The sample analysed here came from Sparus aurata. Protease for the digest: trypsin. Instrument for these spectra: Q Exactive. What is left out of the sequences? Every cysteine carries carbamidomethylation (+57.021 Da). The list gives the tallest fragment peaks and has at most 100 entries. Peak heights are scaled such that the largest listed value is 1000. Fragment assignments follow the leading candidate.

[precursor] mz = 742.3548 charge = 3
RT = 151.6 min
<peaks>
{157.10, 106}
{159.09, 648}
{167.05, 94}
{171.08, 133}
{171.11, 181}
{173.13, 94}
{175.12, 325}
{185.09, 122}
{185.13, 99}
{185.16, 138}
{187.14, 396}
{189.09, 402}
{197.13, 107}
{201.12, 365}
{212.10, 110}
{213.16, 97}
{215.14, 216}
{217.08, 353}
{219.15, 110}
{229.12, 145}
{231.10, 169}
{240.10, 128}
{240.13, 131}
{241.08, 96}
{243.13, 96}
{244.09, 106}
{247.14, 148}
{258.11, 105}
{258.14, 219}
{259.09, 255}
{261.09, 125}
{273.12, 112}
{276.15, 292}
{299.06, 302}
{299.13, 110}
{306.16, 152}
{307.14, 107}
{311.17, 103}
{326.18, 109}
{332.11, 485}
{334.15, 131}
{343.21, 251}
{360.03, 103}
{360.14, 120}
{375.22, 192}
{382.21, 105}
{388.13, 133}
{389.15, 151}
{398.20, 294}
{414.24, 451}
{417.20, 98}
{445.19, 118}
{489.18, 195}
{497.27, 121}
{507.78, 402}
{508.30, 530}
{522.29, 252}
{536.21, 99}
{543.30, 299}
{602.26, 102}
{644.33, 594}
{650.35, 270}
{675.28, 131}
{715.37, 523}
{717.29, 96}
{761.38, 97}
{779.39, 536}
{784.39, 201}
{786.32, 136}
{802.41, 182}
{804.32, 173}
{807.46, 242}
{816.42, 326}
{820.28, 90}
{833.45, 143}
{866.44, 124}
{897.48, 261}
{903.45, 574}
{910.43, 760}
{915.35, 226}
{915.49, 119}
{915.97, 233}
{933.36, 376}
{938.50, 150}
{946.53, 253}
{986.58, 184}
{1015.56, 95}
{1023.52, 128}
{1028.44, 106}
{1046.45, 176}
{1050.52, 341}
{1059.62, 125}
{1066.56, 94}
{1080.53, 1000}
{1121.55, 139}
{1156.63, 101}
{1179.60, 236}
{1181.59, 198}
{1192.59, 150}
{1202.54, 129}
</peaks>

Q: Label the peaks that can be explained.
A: 276.15 (y2 +EK), 375.22 (y3 +V), 522.29 (y4 +F), 650.35 (y5 +Q), 779.39 (y6 +E), 910.43 (y7 +M), 1023.52 (y8 +L), 1080.53 (y9 +G), 1179.60 (y10 +V), 217.08 (b2 +SE), 332.11 (b3 +D), 445.19 (b4 +I), 675.28 (b6 +TE), 804.32 (b7 +E), 933.36 (b8 +E), 1046.45 (b9 +L), 1202.54 (b11 +VG), 258.14 (y2-H2O), 761.38 (y6-H2O), 786.32 (b7-H2O), 915.35 (b8-H2O), 1028.44 (b9-H2O), 189.09 (a2), 417.20 (a4), 360.14 (TEE internal), 388.13 (EEE internal), 389.15 (MEQ internal), 489.18 (TEEE internal), 536.21 (MEQF internal)

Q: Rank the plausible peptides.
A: SEDITEEELVGLMEQFVEK
Match confidence: 99%